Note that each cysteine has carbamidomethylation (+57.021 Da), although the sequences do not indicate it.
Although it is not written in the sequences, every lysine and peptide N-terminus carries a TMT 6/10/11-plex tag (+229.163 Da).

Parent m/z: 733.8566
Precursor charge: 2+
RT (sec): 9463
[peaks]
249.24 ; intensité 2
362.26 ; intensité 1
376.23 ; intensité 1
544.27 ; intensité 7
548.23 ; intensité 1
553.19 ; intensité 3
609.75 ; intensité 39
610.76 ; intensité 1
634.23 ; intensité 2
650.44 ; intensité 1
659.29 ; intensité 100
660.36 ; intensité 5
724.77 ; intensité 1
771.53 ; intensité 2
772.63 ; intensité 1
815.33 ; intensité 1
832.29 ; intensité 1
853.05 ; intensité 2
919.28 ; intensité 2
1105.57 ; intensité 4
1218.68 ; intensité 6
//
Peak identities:
249.24: y2
362.26: y3
548.23: y4
634.23: b4
832.29: b6
919.28: b7
1105.57: b8
1218.68: b9
Potential peptides: {"SDSDPTSWLVM": 0.90}
PTMs: only the fixed ones
Molecular formula: C61[13C]4H100N13[15N]O22S
Share of listed intensity explained: 11%
Backbone bonds with an ion: 5 of 10
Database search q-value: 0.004
Protein: Actin binding protein (PAPYR_10646, A0ABQ8U8B9)
Position in protein: 25-35
Protein's organism: Paratrimastix pyriformis
Observed mass: 1465.699 Da
Specificity: one end was not made by the enzyme
Order not shown by the fragments: S1-D4, P5-T6, V10-M11

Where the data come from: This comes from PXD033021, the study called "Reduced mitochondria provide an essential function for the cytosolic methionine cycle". The sample originates from Paratrimastix pyriformis. The peptides come from proteins digested with trypsin. Data were collected with CID fragmentation on Orbitrap Fusion. Fragment m/z values are accurate only to about 0.5.